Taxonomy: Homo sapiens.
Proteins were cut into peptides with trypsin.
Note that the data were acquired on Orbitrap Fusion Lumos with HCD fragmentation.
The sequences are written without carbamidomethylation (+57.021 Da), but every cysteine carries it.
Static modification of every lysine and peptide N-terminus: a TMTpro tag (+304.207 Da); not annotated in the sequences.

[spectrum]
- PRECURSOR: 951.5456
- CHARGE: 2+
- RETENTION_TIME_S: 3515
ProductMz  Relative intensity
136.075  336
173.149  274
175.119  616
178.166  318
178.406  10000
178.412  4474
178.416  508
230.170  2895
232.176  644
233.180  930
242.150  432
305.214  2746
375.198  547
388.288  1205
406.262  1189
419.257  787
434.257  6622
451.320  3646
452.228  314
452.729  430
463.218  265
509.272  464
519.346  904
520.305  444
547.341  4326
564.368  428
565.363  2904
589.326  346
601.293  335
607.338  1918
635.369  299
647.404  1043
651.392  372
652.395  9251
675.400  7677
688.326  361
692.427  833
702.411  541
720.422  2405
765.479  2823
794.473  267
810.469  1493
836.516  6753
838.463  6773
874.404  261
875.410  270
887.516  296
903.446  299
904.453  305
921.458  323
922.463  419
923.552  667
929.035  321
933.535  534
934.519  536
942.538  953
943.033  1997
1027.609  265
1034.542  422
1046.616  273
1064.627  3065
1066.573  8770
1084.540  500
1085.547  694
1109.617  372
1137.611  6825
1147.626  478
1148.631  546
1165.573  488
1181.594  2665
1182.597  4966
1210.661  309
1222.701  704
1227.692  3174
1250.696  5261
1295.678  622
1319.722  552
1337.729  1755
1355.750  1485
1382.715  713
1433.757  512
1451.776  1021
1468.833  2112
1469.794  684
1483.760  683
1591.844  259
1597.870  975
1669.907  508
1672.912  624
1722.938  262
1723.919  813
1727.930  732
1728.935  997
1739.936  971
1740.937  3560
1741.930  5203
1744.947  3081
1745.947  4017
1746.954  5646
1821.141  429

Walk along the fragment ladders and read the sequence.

The precursor is at m/z 951.5456, its charge is 2+, and its neutral mass is 1901.077 Da.

y ladder (C-terminus first), start = water + proton (19.018):
y1 451.320: +432.302 = K(+304.21)
y2 565.363: +114.043 = N
y3 652.395: +87.032 = S
y4 765.479: +113.084 = L/I
y5 836.516: +71.037 = A
y7 1064.627: +228.111 = possibly D + L/I, or E + V, or M + P (order not shown)
y8 1227.692: +163.065 = Y
y9 1355.750: +128.058 = Q
y10 1468.833: +113.083 = L/I
Subtracting the last y ion from MH+: 433.25 = E with the terminal +304.21

b series, reading in from the N-terminus, initial value a proton (1.007):
b1 434.257: +433.250 = E with the terminal +304.21
b2 547.341: +113.084 = L/I
b3 675.400: +128.059 = Q
b4 838.463: +163.063 = Y
b6 1066.573: +228.110 = possibly D + L/I, or E + V, or M + P (order not shown)
b7 1137.611: +71.038 = A
b8 1250.696: +113.085 = L/I
b9 1337.729: +87.033 = S
b10 1451.776: +114.047 = N
(MH+ - H2O) less the final b ion: 432.30 = K(+304.21)

So far the sequence reads ELQY<gap 228.110>ALSNK, with masses in place of the unread parts. L = Leu or Ile.

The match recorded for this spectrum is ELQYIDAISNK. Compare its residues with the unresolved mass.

Gap 228.110 -> ID (228.111)
Peptide mass: 1901.076 Da (calculated).

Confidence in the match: confident
Identified fragments: 451.320 is y(1), 565.363 is y(2), 652.395 is y(3), 765.479 is y(4), 836.516 is y(5), 1064.627 is y(7), 1227.692 is y(8), 1355.750 is y(9), 1468.833 is y(10), 434.257 is b(1), 547.341 is b(2), 675.400 is b(3), 838.463 is b(4), 1066.573 is b(6), 1137.611 is b(7), 1250.696 is b(8), 1337.729 is b(9), 1451.776 is b(10), 635.369 is y(3)-NH3, 1046.616 is y(7)-H2O, 1210.661 is y(8)-NH3, 933.535 is b(5)-H2O, 934.519 is b(5)-NH3, 1319.722 is b(9)-H2O, 1433.757 is b(10)-H2O, 406.262 is a(1), 519.346 is a(2), 647.404 is a(3), 810.469 is a(4), 1109.617 is a(7), 1222.701 is a(8), 942.538 is parent-H2O^2, 943.033 is parent-NH3^2, 242.150 is internal LQ, 463.218 is internal YIDA, 136.075 is immonium Y, 305.214 is intact tag
Further peaks fit a co-eluting peptide: NTSLPPLWSPEAER [z=2] - 175.119 is y(1), 375.198 is y(3), 520.305 is b(2), 601.293 is y(5), 607.338 is b(3), 688.326 is y(6), 720.422 is b(4), 874.404 is y(7), 1027.609 is b(7), 1084.540 is y(9), 1181.594 is y(10)